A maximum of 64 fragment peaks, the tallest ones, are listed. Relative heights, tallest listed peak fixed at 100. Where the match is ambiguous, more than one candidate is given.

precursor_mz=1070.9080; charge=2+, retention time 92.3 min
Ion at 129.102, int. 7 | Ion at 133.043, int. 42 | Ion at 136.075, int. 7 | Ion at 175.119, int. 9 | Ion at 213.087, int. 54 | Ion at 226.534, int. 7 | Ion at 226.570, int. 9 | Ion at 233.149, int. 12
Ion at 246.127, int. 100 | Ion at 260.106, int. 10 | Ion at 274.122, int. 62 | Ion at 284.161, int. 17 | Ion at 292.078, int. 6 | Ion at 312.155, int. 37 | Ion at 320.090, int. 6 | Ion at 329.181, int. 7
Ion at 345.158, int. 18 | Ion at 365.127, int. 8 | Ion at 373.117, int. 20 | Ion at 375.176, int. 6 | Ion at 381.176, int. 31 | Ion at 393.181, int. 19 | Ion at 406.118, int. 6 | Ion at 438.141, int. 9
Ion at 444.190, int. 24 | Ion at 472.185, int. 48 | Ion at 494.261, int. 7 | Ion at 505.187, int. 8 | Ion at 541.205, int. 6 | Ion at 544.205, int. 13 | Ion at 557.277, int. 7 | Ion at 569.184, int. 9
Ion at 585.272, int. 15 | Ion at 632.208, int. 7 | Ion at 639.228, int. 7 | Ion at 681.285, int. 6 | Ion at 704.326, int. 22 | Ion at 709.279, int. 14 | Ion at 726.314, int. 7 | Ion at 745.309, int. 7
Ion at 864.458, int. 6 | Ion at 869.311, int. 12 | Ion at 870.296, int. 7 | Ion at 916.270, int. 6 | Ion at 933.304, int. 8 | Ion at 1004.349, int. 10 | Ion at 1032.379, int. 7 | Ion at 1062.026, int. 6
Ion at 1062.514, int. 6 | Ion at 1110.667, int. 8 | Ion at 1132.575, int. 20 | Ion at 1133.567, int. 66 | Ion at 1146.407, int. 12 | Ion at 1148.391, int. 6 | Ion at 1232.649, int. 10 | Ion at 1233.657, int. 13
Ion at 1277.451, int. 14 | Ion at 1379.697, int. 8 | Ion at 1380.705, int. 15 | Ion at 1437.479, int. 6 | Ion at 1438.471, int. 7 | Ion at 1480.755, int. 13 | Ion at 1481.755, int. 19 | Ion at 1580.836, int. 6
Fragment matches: a1 = 133.04, imm. Y = 136.08, y2 = 233.15, a2 = 246.13, b2 = 274.12, internal PDV = 312.16, b3 = 345.16, internal C(cam)GF = 365.13, internal C(cam)PD = 373.12, y3 = 393.18, internal NMC(cam) = 406.12, internal C(cam)YN = 438.14, internal C(cam)PDV = 472.19, b4 = 505.19, b5-H2O = 544.21, internal C(cam)YNM = 569.18, internal PDVC(cam)I = 585.27, a6 = 681.29, y6 = 704.33, b6 = 709.28, b7 = 869.31, b8 = 1032.38, b9 = 1146.41, b10 = 1277.45, b11 = 1437.48, b11 M+1 = 1438.47
Top hit: C(cam)IAC(cam)GFC(cam)YNMC(cam)PDVC(cam)IT
Certainty: almost certain
Elemental formula: C87H133N23O28S6
Backbone bonds with an ion: 11 of 16
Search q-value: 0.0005
From protein: NADH:ubiquinone oxidoreductase chain I-like protein (Ferpe_0348, H9UAE6)
Location: 52-68
Observed mass: 2139.801 Da
Peptide ends: one end was not made by the enzyme
Order not shown by the fragments: C1-I2, G5-F6, P12-V14, I16-T17

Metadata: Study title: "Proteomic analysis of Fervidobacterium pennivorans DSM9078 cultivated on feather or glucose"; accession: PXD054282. Sample origin: Fervidobacterium pennivorans DSM 9078. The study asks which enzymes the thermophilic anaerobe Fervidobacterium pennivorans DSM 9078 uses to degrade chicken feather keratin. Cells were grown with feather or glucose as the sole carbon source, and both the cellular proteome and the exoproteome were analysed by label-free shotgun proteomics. Conditions of this sample: strain: DSM 9078; genome: CP003260. Enzyme: trypsin. The measurements were made on Orbitrap Exploris 480.